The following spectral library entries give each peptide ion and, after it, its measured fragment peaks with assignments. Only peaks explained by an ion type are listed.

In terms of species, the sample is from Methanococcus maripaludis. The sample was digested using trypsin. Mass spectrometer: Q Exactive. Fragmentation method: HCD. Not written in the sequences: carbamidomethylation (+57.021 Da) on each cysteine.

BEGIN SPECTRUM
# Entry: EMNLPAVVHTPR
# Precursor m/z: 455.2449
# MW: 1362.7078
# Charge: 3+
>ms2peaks
102.056 | 10 [a1]
104.054 | 12 [Imm-M]
110.072 | 17 [Imm-H]
141.103 | 30 [internal PA-CO]
169.098 | 61 [internal PA]
175.119 | 18 [y1]
183.150 | 7 [internal LP-CO]
200.140 | 41 [internal NL-CO]
211.145 | 5 [internal LP]
228.135 | 7 [internal NL]
233.096 | 29 [a2]
243.080 | 24 [b2-H2O]
246.091 | 8 [internal MN]
246.638 | 4 [y4-H2O++]
255.146 | 5 [y2-NH3]
255.643 | 23 [y4++]
261.091 | 6 [b2]
268.166 | 43 [internal PAV]
272.172 | 15 [y2]
296.173 | 5 [y5-H2O++]
305.178 | 14 [y5++]
354.712 | 18 [y6++]
357.124 | 68 [b3-H2O]
367.235 | 9 [internal PAVV]
373.220 | 21 [y3]
375.134 | 6 [b3]
381.225 | 5 [y7-H2O++]
390.231 | 26 [y7++]
429.753 | 11 [y8-H2O++]
438.757 | 100 [y8++]
492.269 | 10 [y4-H2O]
495.299 | 7 [y9++]
504.294 | 7 [internal PAVVH]
510.279 | 59 [y4]
609.348 | 65 [y5]
708.417 | 37 [y6]
779.454 | 35 [y7]
876.506 | 40 [y8]
END SPECTRUM
P(correct): 99%